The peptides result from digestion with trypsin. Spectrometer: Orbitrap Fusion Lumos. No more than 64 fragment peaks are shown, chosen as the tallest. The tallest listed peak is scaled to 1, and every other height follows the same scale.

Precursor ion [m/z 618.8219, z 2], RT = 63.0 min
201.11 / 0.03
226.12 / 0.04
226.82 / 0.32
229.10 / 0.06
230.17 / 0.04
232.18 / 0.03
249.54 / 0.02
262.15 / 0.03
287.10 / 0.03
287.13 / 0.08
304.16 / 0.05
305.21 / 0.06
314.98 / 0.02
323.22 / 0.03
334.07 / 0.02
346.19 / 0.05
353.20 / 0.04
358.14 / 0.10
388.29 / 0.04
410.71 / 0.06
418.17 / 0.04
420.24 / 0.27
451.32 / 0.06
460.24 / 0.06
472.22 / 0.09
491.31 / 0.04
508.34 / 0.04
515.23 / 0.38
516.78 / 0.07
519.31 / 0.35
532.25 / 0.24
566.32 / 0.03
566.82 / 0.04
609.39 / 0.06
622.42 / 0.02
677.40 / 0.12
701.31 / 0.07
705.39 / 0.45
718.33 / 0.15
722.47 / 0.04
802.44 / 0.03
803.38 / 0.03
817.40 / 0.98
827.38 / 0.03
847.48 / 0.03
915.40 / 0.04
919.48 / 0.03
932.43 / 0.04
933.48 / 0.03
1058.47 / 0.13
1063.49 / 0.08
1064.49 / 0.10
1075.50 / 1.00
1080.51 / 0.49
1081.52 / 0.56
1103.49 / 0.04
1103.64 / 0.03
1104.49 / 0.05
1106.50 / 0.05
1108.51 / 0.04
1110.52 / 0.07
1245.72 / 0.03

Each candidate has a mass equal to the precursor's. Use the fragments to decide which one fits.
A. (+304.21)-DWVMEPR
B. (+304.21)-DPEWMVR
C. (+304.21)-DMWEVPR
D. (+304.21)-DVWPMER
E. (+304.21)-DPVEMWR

D

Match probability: 98%
Labelled peaks: {"304.16": "y2", "532.25": "y4", "718.33": "y5", "817.40": "y6", "420.24": "b1", "519.31": "b2", "705.39": "b3", "802.44": "b4", "933.48": "b5", "287.13": "y2-NH3", "418.17": "y3-NH3", "515.23": "y4-NH3", "701.31": "y5-NH3", "491.31": "a2", "677.40": "a3", "201.11": "int PM-CO", "229.10": "int PM", "358.14": "int PME", "305.21": "cleaved tag"}